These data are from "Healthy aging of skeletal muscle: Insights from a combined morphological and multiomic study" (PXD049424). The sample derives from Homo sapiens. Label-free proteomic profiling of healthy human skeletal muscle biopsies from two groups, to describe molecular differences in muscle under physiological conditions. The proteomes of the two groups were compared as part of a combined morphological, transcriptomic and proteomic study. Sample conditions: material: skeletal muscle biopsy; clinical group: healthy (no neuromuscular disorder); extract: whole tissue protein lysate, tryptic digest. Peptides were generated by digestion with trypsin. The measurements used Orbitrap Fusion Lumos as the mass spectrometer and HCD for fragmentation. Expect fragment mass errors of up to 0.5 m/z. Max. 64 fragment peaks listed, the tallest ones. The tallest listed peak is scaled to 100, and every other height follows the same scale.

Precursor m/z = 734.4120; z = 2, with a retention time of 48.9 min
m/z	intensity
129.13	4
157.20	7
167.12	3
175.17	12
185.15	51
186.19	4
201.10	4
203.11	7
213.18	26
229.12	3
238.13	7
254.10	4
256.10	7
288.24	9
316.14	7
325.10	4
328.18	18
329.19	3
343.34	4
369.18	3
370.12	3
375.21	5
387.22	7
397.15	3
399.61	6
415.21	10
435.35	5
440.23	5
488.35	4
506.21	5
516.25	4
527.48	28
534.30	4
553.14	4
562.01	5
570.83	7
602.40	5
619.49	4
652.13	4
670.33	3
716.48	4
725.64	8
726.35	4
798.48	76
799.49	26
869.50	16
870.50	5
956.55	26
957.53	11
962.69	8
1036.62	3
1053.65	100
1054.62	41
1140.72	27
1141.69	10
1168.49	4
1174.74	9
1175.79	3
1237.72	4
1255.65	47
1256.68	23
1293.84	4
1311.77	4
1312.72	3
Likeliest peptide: VEVAVGDKVPADIR, likely; else VEVAVGDKVPADLR, unlikely
These differ only by I and L, which have the same mass.
Measured neutral mass: 1466.809 Da
Interpreted peaks (best match):
ion	m/z
y1-18	157.20
y1	175.17
a2	201.10
b2	229.12
y2	288.24
b3	328.18
a6	527.48
y11^2	570.83
parent-18^2	725.64
y7	798.48
y7 iso1	799.49
a9	869.50
y11	1140.72
y11 iso1	1141.69
b13	1293.84